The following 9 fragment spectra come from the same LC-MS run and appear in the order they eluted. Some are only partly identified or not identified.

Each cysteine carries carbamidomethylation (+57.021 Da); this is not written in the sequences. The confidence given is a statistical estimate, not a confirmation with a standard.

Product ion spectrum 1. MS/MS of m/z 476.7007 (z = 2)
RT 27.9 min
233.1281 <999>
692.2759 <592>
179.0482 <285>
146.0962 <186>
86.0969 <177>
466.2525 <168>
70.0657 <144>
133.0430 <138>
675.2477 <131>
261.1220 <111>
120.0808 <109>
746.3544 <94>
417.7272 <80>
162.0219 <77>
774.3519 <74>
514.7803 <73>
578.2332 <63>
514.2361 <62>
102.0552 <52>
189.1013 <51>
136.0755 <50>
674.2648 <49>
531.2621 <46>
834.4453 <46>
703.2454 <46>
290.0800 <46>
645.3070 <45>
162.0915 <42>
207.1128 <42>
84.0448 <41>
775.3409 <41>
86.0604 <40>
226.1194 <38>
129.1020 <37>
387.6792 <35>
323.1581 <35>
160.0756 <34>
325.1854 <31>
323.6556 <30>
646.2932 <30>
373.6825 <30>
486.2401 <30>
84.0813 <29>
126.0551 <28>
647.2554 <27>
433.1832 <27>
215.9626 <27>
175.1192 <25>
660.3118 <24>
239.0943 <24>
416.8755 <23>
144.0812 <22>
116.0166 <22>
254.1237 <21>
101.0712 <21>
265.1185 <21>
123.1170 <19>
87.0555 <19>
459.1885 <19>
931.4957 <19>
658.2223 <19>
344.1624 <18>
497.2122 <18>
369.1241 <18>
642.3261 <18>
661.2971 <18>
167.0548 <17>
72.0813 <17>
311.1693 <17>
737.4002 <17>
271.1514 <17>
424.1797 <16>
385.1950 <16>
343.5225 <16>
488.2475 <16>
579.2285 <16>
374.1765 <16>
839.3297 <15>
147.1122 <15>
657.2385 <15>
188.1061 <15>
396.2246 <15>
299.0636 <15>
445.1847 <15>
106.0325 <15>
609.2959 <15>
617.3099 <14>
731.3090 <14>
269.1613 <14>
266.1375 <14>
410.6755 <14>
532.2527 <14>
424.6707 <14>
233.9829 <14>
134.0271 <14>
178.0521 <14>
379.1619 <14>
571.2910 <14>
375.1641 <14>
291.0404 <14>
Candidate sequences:
  [Delta:H(2)C(2)]-SFNRNEC, 70%
What each peak is:
- immonium E-H2O, 84.04
- a1, 86.06
- immonium N, 87.06
- immonium E, 102.06
- immonium F, 120.08
- immonium C(cam), 133.04
- y1, 179.05
- a2, 233.13
- b2, 261.12
- b4^2, 266.14
- int. NR, 271.15
- y2-H2O, 290.08
- b5^2, 323.16
- b3, 375.16
- b6-NH3^2, 379.16
- int. NRN, 385.20
- b6^2, 387.68
- b4-NH3, 514.24
- b4, 531.26
- y4, 578.23
- a5, 617.31
- b5, 645.31
- y5-H2O, 674.26
- y5-NH3, 675.25
- y5, 692.28
- a6, 746.35
- b6, 774.35

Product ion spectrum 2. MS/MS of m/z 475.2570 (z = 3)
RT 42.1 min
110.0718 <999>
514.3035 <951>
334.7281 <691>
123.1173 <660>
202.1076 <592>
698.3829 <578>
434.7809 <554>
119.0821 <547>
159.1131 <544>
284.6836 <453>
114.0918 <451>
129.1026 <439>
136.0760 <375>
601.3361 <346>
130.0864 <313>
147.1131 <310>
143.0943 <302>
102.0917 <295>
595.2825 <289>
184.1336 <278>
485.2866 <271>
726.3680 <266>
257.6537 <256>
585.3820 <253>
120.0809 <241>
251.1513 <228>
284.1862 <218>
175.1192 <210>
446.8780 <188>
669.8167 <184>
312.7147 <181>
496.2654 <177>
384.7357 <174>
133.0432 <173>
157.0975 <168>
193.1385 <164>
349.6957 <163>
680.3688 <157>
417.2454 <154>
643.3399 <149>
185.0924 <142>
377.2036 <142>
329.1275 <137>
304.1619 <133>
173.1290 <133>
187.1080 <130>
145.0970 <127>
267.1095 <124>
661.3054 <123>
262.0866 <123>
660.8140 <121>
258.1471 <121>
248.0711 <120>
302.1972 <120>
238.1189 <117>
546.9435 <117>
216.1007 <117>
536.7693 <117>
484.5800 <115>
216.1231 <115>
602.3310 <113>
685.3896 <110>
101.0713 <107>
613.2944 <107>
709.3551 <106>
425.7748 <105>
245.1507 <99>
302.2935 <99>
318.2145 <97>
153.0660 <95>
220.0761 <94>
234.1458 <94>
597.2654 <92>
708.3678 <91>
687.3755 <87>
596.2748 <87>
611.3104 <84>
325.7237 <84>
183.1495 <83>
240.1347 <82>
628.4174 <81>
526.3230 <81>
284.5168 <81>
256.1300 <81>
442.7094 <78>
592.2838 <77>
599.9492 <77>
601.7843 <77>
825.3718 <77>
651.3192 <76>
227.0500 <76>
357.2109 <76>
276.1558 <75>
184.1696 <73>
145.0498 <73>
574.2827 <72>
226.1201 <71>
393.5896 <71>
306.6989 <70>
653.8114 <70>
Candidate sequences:
  [Acetyl]-VNNKDLPSPIER, 85%
PTMs: acetylation on the N-terminus
Monoisotopic mass: 1422.7467 Da
Backbone bonds with an ion: 8 of 11
Residues whose order the peaks leave open: V1-N2, N3-D5
What each peak is:
- a1, 114.09
- y1, 175.12
- b2-H2O, 238.12
- b2, 256.13
- y4^2, 257.65
- y2, 304.16
- y6^2, 349.70
- int. KDL, 357.21
- y3, 417.25
- y4, 514.30
- b5-H2O, 595.28
- b5-NH3, 596.27
- y5, 601.34
- b5, 613.29
- y6-H2O, 680.37
- y6, 698.38
- b6-H2O, 708.37
- b6-NH3, 709.36

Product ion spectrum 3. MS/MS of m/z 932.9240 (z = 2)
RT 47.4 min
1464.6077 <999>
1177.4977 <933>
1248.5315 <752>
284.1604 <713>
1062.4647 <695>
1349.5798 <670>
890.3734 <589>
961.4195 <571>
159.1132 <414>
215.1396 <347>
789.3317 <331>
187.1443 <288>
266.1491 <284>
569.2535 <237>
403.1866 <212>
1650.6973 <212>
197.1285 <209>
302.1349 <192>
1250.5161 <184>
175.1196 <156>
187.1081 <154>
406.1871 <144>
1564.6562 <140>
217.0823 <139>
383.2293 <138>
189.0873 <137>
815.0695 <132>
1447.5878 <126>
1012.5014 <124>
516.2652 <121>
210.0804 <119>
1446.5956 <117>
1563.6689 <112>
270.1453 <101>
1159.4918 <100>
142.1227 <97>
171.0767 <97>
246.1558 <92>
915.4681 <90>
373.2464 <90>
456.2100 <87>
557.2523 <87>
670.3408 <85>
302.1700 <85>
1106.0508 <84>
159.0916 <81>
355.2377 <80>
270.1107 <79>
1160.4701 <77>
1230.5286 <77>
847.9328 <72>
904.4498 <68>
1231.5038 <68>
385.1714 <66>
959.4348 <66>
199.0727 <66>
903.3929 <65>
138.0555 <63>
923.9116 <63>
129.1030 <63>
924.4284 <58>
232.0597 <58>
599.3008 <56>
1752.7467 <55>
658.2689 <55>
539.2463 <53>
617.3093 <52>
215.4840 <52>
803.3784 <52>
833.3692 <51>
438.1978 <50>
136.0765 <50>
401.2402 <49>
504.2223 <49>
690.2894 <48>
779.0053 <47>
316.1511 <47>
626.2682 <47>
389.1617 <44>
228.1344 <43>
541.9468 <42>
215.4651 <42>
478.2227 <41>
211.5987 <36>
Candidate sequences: unassigned

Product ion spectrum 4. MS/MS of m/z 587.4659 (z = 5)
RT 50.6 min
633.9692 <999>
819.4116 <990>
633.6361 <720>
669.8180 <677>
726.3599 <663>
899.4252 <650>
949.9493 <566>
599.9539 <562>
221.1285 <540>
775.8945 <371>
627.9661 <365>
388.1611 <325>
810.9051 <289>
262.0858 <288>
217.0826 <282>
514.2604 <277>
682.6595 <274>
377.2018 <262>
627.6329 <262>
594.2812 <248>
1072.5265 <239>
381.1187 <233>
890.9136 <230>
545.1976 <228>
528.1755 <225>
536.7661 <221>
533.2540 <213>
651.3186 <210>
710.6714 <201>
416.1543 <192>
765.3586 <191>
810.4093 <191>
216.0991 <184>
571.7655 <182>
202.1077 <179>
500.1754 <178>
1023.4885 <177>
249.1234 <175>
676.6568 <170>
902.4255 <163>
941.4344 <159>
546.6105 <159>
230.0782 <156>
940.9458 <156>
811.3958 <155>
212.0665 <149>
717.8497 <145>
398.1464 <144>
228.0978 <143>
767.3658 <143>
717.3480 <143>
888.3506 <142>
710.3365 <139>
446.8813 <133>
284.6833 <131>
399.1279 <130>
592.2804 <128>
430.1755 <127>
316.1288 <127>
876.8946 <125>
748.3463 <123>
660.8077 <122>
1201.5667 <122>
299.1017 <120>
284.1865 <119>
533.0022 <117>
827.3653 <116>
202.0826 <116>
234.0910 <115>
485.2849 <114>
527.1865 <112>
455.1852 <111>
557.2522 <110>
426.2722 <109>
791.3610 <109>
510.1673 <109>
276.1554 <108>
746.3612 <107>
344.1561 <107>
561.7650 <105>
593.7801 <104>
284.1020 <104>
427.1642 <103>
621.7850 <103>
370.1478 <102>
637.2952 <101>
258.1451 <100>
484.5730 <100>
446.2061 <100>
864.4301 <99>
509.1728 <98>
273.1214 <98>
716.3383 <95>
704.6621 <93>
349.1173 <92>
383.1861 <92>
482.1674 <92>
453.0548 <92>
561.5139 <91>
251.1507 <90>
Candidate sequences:
  S[Formyl]NWEAGNTFTCSVLHEGLHNHHTEK, 55%
  [Formyl]-SNWEAGNTFTCSVLHEGLHNHHTEK, 30%
What each peak is, taking the likeliest candidate:
- a2, 202.08
- b2-H2O, 212.07
- int. NT, 216.10
- b2, 230.08
- int. TC-CO, 234.09
- y4-NH3^2, 249.12
- int. LH, 251.15
- y2-H2O, 258.15
- int. TC, 262.09
- int. GNT, 273.12
- y2, 276.16
- int. WE, 316.13
- int. AGNT, 344.16
- int. TCS, 349.12
- y3, 377.20
- y6^2, 383.19
- a3, 388.16
- b3-H2O, 398.15
- b3-NH3, 399.13
- b3, 416.15
- y11^3, 446.88
- y12^3, 484.57
- y4, 514.26
- b4-H2O, 527.19
- b4-NH3, 528.18
- y9^2, 536.77
- b4, 545.20
- y14^3, 546.61
- y10-H2O^2, 592.28
- y15^3, 599.95
- y16^3, 633.64
- y16^3 M+1, 633.97
- y5, 651.32
- y11-H2O^2, 660.81
- y11^2, 669.82
- y17^3, 682.66
- y18^3, 716.34
- y12-H2O^2, 717.35
- y12-NH3^2, 717.85
- y12^2, 726.36
- y6-NH3, 748.35
- y6, 765.36
- y13^2, 775.89
- y14-H2O^2, 810.41
- y14-NH3^2, 810.91
- y14^2, 819.41
- b8, 888.35
- y15-NH3^2, 890.91
- y15^2, 899.43
- y7, 902.43
- y16-H2O^2, 940.95
- y16-NH3^2, 941.43
- y16^2, 949.95
- y17^2, 1023.49
- y9, 1072.53
- y10, 1201.57

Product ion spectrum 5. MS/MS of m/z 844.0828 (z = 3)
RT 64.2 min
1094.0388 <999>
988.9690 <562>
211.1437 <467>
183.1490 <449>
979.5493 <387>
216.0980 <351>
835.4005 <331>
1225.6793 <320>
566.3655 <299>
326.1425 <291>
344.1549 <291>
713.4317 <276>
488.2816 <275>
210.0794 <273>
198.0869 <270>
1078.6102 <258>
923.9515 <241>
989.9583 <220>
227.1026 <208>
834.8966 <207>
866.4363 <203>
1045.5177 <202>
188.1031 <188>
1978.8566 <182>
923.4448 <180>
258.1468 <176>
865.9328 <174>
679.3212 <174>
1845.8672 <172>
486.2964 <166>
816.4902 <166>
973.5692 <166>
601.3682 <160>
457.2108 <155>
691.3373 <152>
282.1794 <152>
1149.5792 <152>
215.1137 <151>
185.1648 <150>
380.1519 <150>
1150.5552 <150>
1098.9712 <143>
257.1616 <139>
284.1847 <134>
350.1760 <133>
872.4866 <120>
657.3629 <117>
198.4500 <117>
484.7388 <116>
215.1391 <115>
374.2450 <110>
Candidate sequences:
  NTQPIMDTD[Dehydrated]GSYFVYSKLNVQK, 35%
  NTQPIMDT[Dehydrated]DGSYFVYSKLNVQK, 30%
  NTQPIMDTDGS[Dehydrated]YFVYSKLNVQK, 15%
What each peak is, taking the likeliest candidate:
- int. PI-CO, 183.15
- a2, 188.10
- b2-H2O, 198.09
- int. PI, 211.14
- b2, 216.10
- y2-H2O, 257.16
- y2-NH3, 258.15
- b3-H2O, 326.14
- b3, 344.15
- y3, 374.25
- int. PIMD, 457.21
- y4, 488.28
- y5, 601.37
- y7, 816.49
- y15^2, 865.93
- y15^2 M+1, 866.44
- y16^2, 923.44
- y16^2 M+1, 923.95
- y8, 979.55
- y17^2, 988.97
- y18^2, 1045.52
- y9, 1078.61
- y19^2, 1094.04
- y20-NH3^2, 1149.58
- y10, 1225.68
- y16, 1845.87

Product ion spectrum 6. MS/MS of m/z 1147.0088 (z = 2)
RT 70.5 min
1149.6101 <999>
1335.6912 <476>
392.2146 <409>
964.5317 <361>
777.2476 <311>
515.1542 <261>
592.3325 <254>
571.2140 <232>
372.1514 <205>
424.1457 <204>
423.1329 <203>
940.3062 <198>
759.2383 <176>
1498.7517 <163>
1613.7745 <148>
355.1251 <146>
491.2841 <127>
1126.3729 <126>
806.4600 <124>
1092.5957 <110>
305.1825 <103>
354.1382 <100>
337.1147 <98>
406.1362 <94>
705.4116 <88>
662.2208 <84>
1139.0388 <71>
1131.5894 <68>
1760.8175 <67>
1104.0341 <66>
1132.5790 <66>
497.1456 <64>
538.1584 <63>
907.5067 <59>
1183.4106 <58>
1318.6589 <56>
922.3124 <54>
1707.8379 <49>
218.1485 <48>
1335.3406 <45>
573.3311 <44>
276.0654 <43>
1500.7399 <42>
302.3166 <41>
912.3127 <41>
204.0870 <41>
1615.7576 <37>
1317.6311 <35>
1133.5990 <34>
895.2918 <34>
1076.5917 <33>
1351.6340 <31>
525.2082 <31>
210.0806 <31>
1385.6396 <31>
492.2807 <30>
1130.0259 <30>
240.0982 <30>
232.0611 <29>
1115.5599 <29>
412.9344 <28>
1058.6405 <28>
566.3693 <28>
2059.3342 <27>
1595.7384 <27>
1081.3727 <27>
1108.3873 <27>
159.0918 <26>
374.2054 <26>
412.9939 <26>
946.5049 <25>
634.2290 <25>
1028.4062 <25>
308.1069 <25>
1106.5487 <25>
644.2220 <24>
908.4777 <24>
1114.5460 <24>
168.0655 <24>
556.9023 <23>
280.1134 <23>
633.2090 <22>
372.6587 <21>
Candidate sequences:
  NDPYAM[Oxidation]DYWGQGTSVTVSSAK, 70%
What each peak is:
- immonium W, 159.09
- y2, 218.15
- y3, 305.18
- y4-H2O, 374.21
- y4, 392.21
- y5, 491.28
- y6, 592.33

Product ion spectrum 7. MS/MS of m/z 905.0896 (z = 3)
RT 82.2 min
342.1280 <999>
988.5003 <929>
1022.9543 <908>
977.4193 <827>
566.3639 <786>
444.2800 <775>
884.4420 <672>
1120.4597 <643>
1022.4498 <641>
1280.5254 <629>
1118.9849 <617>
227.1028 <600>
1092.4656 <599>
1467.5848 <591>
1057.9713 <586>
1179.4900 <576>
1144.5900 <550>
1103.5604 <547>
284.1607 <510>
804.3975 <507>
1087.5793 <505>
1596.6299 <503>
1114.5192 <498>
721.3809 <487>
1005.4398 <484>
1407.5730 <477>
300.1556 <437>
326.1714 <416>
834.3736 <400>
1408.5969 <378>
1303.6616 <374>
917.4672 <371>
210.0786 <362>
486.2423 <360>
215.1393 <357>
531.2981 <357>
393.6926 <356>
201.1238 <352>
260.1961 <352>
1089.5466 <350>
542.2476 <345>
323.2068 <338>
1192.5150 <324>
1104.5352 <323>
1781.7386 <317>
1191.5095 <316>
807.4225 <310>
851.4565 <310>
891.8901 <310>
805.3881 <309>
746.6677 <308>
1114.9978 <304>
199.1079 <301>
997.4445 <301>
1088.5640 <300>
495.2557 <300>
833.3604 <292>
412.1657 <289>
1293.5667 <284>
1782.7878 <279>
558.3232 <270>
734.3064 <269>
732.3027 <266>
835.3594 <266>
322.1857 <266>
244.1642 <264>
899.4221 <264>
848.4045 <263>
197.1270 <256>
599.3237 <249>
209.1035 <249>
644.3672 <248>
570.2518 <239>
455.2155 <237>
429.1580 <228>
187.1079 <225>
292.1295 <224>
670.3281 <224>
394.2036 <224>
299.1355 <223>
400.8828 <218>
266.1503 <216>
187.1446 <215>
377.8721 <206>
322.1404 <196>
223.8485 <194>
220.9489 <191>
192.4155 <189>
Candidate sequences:
  GLEWLAHIWWDDDKY[Phospho]YNPALK, 30%
  GLEWLAHIWWDDDKYY[Phospho]NPALK, 25%
What each peak is, taking the likeliest candidate:
- y2, 260.20
- b3, 300.16
- b4, 486.24
- b5, 599.32
- b7, 807.42
- p-NH3^3, 899.42
- y15^2, 1022.45
- y15^2 M+1, 1022.95
- y16^2, 1057.97
- b9-H2O, 1088.56
- y17^2, 1114.52

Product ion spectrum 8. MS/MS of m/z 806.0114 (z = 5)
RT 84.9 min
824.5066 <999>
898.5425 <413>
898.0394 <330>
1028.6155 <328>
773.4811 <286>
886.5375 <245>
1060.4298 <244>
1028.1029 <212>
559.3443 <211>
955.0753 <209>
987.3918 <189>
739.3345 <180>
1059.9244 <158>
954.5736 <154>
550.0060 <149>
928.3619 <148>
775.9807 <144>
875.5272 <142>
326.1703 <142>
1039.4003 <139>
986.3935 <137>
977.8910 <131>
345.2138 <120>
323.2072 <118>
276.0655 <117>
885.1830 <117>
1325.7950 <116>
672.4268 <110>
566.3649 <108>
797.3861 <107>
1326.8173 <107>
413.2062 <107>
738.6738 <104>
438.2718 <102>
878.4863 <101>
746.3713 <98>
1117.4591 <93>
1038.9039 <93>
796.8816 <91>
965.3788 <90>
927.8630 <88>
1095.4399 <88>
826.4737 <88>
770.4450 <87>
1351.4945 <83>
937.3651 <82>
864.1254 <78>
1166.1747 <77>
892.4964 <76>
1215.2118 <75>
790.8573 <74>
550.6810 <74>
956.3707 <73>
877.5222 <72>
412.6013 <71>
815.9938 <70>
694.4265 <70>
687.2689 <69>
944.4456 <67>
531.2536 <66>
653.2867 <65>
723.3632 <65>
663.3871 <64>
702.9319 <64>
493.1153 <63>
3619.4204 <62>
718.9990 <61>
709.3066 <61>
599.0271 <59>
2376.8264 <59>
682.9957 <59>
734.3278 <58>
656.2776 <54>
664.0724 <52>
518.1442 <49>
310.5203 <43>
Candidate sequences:
  DCGCKPCICTVPEVSSVFIFPPKPKDVLTITLTPK with a sodium ion in place of a proton (+21.982 Da); the site is not settled, 40%
What each peak is:
- b2, 276.07
- int. PPK, 323.21
- y3, 345.21
- b4, 493.12
- y15^3, 550.01
- y5, 559.34
- y16^3, 599.03
- y6, 672.43
- y7, 773.48
- y14^2, 775.98
- y15-NH3^2, 815.99
- y15^2, 824.51
- y24^3, 892.50
- y16^2, 898.04
- y16^2 M+1, 898.54
- b16-H2O^2, 927.86
- b16-NH3^2, 928.36
- y17^2, 954.57
- y17^2 M+1, 955.08
- b17-NH3^2, 977.89
- b17^2, 986.39
- y18^2, 1028.10
- b18^2, 1059.92
- b18^2 M+1, 1060.43
- y12, 1325.80

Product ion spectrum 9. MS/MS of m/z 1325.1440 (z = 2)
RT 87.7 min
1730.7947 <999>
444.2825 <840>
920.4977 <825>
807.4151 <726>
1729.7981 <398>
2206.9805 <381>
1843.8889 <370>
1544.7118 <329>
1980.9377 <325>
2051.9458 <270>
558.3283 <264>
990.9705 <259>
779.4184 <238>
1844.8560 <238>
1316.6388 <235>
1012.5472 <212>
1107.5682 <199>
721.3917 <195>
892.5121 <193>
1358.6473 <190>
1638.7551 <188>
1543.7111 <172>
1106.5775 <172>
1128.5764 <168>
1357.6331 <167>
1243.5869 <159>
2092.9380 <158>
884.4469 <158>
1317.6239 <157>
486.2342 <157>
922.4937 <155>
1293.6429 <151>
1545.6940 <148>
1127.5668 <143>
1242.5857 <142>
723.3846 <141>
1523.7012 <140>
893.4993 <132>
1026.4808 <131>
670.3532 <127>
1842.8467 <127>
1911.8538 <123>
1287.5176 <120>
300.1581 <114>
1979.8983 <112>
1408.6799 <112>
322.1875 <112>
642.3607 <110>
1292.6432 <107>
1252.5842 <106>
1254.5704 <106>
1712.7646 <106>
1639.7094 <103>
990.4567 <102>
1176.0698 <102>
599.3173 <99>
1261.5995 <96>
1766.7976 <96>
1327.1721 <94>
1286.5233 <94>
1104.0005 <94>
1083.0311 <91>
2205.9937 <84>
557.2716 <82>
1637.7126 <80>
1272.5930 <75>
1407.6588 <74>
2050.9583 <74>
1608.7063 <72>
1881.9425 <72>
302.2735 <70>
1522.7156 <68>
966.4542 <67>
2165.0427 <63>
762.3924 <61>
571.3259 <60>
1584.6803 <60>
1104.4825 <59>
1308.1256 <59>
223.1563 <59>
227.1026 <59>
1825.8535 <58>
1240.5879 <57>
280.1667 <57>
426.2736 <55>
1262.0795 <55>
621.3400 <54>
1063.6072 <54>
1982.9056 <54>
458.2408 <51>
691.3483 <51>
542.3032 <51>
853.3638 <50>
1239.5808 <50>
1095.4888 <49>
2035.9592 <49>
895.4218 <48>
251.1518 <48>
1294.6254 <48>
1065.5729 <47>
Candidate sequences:
  GLEWLAHIWWN[Deamidated]DDKYYNPSLK, 98%
PTMs: deamidation on N11
Monoisotopic mass: 2648.2700 Da
Backbone bonds with an ion: 15 of 20
Organism: Mus musculus
Residues whose order the peaks leave open: G1-E3, P18-K21
What each peak is:
- int. HI-CO, 223.16
- int. HI, 251.15
- b3, 300.16
- int. LAH, 322.19
- y4-H2O, 426.27
- y4, 444.28
- a4, 458.24
- b4, 486.23
- y5, 558.33
- a5, 571.33
- b5, 599.32
- a6, 642.36
- b6, 670.35
- y6, 721.39
- a7, 779.42
- b7, 807.42
- y7, 884.45
- b8, 920.50
- y15^2, 990.46
- y8, 1012.55
- b9, 1106.58
- y9, 1127.57
- y9 M+1, 1128.58
- y10, 1242.59
- b20-NH3^2, 1243.59
- b10, 1292.64
- b10 M+1, 1293.64
- p-NH3^2, 1316.64
- y11, 1357.63
- y11 M+1, 1358.65
- b11, 1407.66
- b12, 1522.72
- y12, 1543.71
- b13, 1637.71
- y13-NH3, 1712.76
- y13, 1729.80
- y14-NH3, 1825.85
- y14, 1842.85
- b15-NH3, 1911.85
- y15, 1979.90
- y16, 2050.96
- b17, 2205.99

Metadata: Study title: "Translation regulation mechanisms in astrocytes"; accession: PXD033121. Sample: Mus musculus. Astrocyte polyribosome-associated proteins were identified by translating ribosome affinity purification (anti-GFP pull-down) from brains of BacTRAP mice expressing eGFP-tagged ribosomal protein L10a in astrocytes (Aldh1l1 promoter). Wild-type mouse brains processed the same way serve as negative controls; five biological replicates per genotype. Protein cleavage by trypsin. MS2 spectra: HCD, acquired on Q Exactive HF.